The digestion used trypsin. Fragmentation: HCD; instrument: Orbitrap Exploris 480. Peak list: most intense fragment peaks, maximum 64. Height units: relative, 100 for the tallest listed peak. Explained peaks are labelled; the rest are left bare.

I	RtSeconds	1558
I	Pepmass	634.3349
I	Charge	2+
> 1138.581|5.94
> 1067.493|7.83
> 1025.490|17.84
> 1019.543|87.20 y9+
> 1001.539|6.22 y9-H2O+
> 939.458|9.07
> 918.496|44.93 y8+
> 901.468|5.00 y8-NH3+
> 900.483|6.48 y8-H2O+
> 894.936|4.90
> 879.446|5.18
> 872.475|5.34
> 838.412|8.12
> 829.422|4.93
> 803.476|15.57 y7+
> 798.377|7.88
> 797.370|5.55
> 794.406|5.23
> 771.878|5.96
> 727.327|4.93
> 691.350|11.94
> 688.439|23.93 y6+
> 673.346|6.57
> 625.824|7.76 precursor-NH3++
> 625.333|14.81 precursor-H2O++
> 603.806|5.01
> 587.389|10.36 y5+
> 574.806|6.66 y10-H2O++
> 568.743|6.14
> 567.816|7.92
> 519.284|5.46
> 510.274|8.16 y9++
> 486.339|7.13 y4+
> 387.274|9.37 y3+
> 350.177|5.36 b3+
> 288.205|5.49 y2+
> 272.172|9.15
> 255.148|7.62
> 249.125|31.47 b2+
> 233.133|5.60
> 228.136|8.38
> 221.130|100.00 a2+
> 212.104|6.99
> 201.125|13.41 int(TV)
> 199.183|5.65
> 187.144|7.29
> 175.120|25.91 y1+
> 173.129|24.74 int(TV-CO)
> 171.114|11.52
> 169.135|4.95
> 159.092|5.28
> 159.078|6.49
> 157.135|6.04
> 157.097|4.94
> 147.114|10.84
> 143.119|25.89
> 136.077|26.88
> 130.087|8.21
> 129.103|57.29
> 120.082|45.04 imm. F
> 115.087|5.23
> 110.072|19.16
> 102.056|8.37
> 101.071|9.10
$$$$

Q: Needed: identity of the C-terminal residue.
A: It is arginine (R).

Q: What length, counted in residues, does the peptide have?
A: 11 residues long.

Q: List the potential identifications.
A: TFTDDTTVVLR [0.99]

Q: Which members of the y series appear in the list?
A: y1, y2, y3, y4, y5, y6, y7, y8 and y9.

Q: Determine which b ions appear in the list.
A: b2 and b3.

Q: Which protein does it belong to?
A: Copper amine oxidase N-terminal domain-containing protein (SAMN02745218_00905, A0A1M4WRH9, Desulfofundulus australicus), residues 199 to 209.